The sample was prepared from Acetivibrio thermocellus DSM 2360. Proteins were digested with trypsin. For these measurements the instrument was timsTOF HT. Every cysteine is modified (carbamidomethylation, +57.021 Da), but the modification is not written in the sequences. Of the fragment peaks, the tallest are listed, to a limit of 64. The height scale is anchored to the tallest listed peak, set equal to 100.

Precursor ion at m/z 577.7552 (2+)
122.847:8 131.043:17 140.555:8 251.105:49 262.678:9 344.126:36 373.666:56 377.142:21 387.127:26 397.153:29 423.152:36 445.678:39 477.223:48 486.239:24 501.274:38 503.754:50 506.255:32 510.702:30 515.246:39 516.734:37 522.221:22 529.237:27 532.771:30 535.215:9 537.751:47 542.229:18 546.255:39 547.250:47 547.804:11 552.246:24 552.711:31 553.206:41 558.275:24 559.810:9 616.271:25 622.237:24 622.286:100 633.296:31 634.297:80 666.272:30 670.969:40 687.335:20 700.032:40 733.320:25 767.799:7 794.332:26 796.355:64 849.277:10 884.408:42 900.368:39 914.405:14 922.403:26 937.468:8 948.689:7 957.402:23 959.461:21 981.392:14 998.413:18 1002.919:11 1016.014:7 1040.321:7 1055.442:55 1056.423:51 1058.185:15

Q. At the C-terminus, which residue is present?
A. That is arginine (R).

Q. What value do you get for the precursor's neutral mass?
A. 1153.496 Da = 2 × (m/z − 1.00728).

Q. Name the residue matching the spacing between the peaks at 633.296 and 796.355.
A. Gap: 163.059 | Match: tyrosine (Y) | Residue mass: 163.063

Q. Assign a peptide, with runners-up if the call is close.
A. VGDSYSNEQR
Confidence: 99%

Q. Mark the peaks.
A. b5 (522.221), y4-NH3 (529.237), y4 (546.255), y5-NH3 (616.271), y5 (633.296), y6 (796.355), y8-NH3 (981.392), y8 (998.413), y9 (1055.442)

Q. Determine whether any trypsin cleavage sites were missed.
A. None were missed.

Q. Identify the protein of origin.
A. Beta-xylanase (Cthe_1838, A3DGI0), residues 104 to 113.

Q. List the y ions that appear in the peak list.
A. y4, y5, y6, y8 and y9.

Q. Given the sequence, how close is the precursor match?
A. Calculated m/z: 577.7573; error: -3.6 ppm.